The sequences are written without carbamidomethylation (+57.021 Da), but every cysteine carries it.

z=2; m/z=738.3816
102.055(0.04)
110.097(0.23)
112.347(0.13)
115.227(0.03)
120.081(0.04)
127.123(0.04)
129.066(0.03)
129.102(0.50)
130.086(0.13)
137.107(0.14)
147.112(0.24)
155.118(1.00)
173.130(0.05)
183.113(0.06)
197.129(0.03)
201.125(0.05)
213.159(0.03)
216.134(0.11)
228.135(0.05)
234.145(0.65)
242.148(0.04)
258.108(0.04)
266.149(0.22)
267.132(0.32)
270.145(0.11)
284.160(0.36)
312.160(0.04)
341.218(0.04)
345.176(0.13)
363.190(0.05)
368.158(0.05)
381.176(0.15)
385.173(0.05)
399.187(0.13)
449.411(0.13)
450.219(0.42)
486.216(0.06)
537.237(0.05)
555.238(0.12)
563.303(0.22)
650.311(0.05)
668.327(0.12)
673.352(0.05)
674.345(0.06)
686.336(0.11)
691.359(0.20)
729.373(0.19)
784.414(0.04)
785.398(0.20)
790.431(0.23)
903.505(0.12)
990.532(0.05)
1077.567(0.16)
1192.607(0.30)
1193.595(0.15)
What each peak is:
102.06	E immonium
129.10	y1-H2O
130.09	y1-NH3
147.11	y1
173.13	SL-CO internal
183.11	SL-H2O internal
201.13	SL internal
213.16	LV internal
216.13	y2-H2O
228.14	VQ internal
234.15	y2
242.15	QL internal
266.15	b2-H2O
267.13	b2-NH3
284.16	b2
341.22	LVQ internal
345.18	y3-H2O
363.19	y3
381.18	b3-H2O
399.19	b3
450.22	y4
486.22	b4
555.24	b5-H2O
563.30	y5
668.33	b6-H2O
673.35	y6-H2O
674.35	y6-NH3
686.34	b6
691.36	y6
729.37	prec-H2O++
785.40	b7
790.43	y7
903.51	y8
990.53	y9
1077.57	y10
1192.61	y11
Proposed sequence: (+26.02)-EKDSSLVQLSESK
Probability correct: 90%
Modifications: an acetaldehyde adduct on the N-terminus
Calculated mass: 1474.7515 Da
Precursor mass error: -1.9 ppm
Matched intensity: 71%
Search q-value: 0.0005
Protein match: Calcium-binding and coiled-coil domain-containing protein 1 (CALCOCO1, Q9P1Z2)
Precursor neutral mass: 1474.749 Da
Residues the ladder does not order: E1-K2

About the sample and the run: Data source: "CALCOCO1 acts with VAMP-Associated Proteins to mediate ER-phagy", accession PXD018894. The sample was prepared from Homo sapiens. Peptides were produced with trypsin as the protease. Mass spectrometer Q Exactive, fragmentation HCD.